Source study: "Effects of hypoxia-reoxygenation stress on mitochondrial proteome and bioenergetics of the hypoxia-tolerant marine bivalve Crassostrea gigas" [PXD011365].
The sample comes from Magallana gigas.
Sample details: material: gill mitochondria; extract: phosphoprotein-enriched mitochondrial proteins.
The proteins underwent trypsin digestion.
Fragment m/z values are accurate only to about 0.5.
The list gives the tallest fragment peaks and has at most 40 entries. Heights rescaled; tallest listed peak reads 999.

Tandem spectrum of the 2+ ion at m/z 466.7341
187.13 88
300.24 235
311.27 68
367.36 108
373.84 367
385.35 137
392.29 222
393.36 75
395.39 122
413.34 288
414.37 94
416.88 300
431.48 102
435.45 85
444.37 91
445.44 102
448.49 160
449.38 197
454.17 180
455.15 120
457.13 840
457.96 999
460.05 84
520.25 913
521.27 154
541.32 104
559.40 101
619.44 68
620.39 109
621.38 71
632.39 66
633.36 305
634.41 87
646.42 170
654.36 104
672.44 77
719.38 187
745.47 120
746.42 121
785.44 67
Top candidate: ADLIQC[Carbamidomethyl]GR (prob. 99%)
Chemical formula: C37H65N13O13S
Error: -1.0 ppm
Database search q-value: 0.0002
Protein match: ER membrane protein complex subunit 1 (CGI_10002987, K1RUM2)
Location: 139-146
Taxon: Magallana gigas
Precursor neutral mass: 931.454 Da
Residues the ladder does not order: C6-R8
Ion assignments: {"b2": 187.13, "b3": 300.24, "y6 2+": 373.84, "y3": 392.29, "y3 13C": 393.36, "b4": 413.34, "b4 13C": 414.37, "y7 2+": 431.48, "parent-H2O 2+": 457.96, "y4": 520.25, "y4 13C": 521.27, "b5": 541.32, "y5": 633.36, "y5 13C": 634.41, "y6": 746.42}